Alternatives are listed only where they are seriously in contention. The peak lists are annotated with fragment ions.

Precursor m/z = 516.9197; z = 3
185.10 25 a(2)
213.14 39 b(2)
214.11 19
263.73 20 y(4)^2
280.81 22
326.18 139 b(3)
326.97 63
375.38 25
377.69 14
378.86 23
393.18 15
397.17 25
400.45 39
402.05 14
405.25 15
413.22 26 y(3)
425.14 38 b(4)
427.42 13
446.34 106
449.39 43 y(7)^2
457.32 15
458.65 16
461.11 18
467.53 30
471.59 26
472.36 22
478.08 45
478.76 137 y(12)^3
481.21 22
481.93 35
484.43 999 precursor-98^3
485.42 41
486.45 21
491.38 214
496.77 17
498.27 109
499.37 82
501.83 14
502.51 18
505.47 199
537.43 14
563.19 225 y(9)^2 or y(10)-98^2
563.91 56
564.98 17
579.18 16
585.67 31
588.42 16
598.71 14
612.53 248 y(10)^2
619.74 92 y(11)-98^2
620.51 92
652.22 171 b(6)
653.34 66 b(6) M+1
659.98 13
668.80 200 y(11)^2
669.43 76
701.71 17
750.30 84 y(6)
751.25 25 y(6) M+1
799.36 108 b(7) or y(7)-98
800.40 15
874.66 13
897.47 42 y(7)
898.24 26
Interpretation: DPLVNLFGS(ph)LHEK
Estimated probability: 99%
PTMs: phosphorylation on S9; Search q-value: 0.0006; Taxon: Arabidopsis thaliana; Neutral mass: 1547.737 Da; Order not shown by the fragments: N5-L6, G8-S9, H11-K13

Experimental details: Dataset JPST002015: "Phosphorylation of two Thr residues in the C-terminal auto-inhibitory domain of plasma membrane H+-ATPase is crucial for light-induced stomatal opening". Biological source: Arabidopsis thaliana. The sample: material: guard cell protoplasts; extract: phosphopeptides (HAMMOC enrichment). Protease for the digest: trypsin. Spectrometer: LTQ Orbitrap. Expect fragment mass errors of up to 0.5 m/z.